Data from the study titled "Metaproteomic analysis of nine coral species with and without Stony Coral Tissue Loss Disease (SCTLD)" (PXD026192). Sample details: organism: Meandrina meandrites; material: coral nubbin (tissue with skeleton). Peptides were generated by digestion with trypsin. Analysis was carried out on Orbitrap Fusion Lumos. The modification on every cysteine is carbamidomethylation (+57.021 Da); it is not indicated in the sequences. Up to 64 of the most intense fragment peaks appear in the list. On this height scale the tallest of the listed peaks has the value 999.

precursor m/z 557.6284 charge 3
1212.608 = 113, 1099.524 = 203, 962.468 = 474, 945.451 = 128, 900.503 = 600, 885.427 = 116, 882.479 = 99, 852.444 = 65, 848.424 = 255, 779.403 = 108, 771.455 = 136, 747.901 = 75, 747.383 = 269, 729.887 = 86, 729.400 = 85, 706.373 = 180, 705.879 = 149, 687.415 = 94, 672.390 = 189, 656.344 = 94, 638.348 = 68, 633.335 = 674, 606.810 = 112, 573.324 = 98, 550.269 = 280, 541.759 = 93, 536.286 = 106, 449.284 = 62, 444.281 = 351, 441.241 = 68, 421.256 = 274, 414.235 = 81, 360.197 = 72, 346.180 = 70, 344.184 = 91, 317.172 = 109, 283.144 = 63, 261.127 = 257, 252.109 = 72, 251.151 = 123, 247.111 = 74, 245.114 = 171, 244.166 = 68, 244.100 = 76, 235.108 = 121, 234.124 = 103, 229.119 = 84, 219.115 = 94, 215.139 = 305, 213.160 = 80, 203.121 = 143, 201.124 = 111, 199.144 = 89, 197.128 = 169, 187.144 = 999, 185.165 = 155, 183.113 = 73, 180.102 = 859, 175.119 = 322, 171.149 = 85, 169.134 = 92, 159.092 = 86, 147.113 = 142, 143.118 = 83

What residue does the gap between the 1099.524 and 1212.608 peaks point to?
Gap 113.084: leucine or isoleucine (L/I), residue mass 113.084.

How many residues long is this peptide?
Peptide length = 14 residues.

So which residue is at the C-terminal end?
Arginine (R).

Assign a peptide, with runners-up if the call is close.
LM(ox)VVLHNTNPN(deam)FVR (confidence 99%)

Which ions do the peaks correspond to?
y1 175.12 | b2-64 197.13 | b2 261.13 | y5^2 317.17 | M(ox)VV internal 346.18 | b3 360.20 | y3 421.26 | VVLH internal 449.28 | y4 536.29 | y9-17^2 541.76 | y9^2 550.27 | y10^2 606.81 | y5 633.34 | y11^2 656.34 | y12^2 705.88 | y6 747.38 | y13^2 779.40 | y7 848.42 | y8-17 945.45 | y8 962.47 | y9 1099.52 | y10 1212.61

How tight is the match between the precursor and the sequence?
A theoretical m/z of 557.6276 puts the error at +1.4 ppm.

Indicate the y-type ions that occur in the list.
y1, y3, y4, y5, y6, y7, y8, y9, y10, y11, y12 and y13.

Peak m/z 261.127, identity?
The ion b2 gives the peak at m/z 261.127; it corresponds to the first 2 residues (LM), charge 1+.

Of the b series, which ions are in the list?
b2 and b3.